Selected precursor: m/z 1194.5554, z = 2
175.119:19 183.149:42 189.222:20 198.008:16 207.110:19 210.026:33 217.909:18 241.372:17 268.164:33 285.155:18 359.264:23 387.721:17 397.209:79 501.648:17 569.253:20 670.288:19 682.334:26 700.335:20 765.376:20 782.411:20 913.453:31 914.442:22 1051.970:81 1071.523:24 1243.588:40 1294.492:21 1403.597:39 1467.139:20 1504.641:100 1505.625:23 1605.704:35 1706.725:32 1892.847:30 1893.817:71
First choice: GDIPLGETTTC[+57.0215]GDFDYATDLVK
Probability: 90%
PTMs: carbamidomethylation on C11 | Molecular formula: C103H158N24O39S | Calculated mass: 2387.0839 Da | Precursor error: +5.2 ppm | Explained intensity: 45% | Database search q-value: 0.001 | Stretches of unproven order: G1-I3, P4-L5, G6-E7, G12-D13, F14-D19, L20-K22
Annotated peaks: {"y_13+": 1504.64, "y_19++": 1051.97, "y_11+": 1243.59, "y_12+": 1403.60, "y_14+": 1605.70, "PLG internal": 268.16, "y_15+": 1706.73, "y_17+": 1892.85, "b_7+": 682.33, "y_9+": 1071.52, "y_3+": 359.26, "b_8-H2O+": 765.38}

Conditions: The proteins had been digested by trypsin. Acquisition instrument: Q Exactive HF.